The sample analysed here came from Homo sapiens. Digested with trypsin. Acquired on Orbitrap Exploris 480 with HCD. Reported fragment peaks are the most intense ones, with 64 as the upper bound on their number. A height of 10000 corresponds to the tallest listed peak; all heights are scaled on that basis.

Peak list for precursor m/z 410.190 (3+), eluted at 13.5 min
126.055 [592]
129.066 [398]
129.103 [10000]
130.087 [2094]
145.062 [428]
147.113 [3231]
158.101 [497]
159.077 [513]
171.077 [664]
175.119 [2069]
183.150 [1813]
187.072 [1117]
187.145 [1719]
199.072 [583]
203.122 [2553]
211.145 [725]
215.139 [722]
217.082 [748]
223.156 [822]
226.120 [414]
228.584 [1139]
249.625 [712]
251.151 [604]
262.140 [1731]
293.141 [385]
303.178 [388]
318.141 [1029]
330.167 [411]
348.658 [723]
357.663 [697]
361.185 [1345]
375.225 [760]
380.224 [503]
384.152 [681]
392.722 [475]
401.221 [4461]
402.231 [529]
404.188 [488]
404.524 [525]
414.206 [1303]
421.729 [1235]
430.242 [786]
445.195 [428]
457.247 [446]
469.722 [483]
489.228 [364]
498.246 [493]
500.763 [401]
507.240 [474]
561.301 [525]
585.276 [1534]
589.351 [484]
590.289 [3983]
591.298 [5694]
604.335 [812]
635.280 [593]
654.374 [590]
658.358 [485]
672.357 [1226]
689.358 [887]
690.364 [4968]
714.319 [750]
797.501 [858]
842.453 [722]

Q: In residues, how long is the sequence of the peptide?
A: 11 residues long.

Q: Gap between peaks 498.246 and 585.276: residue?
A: Subtraction gives 87.030, which matches the residue mass of serine (S) (87.032).

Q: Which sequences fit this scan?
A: QSGELESHADR
Probability correct: 99%
Alternatives: -

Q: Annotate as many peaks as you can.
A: 175.119 = y1 | 199.072 = b2-NH3 | 249.625 = y4(2+) | 293.141 = y5(2+) | 348.658 = y6-H2O(2+) | 357.663 = y6(2+) | 361.185 = y3 | 384.152 = b4-H2O | 404.188 = precursor-H2O(3+) | 404.524 = precursor-H2O(3+) isotope | 414.206 = y7(2+) | 469.722 = y8-H2O(2+) | 498.246 = y4 | 507.240 = y9(2+) | 585.276 = y5 | 714.319 = y6

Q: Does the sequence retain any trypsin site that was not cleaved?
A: Missed cleavages: none.

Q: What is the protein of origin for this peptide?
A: Centrosomal protein of 68 kDa (CEP68, Q76N32), residues 713 to 723.

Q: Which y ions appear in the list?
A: y1, y3, y4, y5, y6, y7 and y9.

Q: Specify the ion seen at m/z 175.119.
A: m/z: 175.119 | Ion: y1 | Description: the last residue (R), charge 1+